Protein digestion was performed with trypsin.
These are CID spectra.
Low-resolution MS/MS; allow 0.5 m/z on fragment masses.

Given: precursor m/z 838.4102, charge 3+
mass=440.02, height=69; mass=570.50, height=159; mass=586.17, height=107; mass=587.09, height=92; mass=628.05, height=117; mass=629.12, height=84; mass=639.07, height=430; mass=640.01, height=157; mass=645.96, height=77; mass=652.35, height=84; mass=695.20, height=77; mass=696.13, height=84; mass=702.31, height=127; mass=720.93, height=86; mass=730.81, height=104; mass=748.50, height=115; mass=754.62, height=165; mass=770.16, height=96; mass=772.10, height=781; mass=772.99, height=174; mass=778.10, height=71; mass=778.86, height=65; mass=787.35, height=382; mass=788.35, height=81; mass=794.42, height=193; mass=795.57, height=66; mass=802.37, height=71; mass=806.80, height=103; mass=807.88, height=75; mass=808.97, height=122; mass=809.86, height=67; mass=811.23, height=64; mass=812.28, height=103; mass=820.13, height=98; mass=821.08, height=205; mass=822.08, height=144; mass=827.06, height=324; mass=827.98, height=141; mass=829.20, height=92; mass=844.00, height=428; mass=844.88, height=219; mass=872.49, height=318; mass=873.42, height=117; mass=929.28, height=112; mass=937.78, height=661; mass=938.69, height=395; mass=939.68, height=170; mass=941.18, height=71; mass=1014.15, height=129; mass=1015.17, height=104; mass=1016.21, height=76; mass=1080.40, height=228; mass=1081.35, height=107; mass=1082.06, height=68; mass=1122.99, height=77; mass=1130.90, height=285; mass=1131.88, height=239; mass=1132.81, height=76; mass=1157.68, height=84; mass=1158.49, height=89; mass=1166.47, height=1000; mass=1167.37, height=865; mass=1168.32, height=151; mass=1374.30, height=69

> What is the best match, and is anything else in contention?
1) IEHTDVPLSFYTGILGMPGMTAY (confidence 99%)

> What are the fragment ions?
- b22^2, 1166.47
- b17^2, 937.78
- y6, 639.07
- b15^2, 844.00
- b14^2, 787.35
- y8, 827.06
- b16^2, 872.49
- b21^2, 1130.90
- b20^2, 1080.40
- b10^2, 570.50
- y6+i, 640.01
- y8+i, 827.98
- b12^2, 702.31
- b13^2, 730.81
- y7, 770.16
- b22-H2O^2, 1157.68
- b6, 695.20